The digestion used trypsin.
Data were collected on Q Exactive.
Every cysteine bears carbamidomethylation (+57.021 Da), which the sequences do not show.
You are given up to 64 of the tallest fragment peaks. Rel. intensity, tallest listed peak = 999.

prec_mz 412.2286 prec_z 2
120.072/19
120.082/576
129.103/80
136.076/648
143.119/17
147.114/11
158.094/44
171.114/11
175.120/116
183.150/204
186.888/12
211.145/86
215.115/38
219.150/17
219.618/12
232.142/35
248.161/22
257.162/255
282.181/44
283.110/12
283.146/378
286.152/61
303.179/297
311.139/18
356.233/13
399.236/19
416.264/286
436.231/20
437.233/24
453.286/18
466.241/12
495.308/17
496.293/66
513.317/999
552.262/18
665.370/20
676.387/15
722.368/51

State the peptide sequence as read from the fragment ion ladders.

The precursor is at m/z 412.2286, its charge is 2+, and its neutral mass is 822.443 Da.

We read the y series from the C-terminus, starting from water plus a proton (19.018):
y1 175.120: +156.102 = R
y2 232.142: +57.022 = G
y3 303.179: +71.037 = A
y4 416.264: +113.085 = L/I
y5 513.317: +97.053 = P
y6 676.387: +163.070 = Y
End of the y ladder to MH+: 147.06 = F

The peptide FYPLAGR is the match, with a theoretical mass of 822.439 Da. Caveat: nothing in these steps tells L from I.

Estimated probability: 99%
Explained peaks: 513.317 (y5); 136.076 (Y immonium); 120.082 (F immonium); 283.146 (a2); 303.179 (y3); 416.264 (y4); 257.162 (y5++); 183.150 (internal PL-CO); 175.120 (y1); 211.145 (internal PL); 496.293 (y5-NH3); 286.152 (y3-NH3); 282.181 (internal PLA); 158.094 (y1-NH3); 215.115 (y2-NH3); 232.142 (y2); 399.236 (y4-NH3); 311.139 (b2); 676.387 (y6)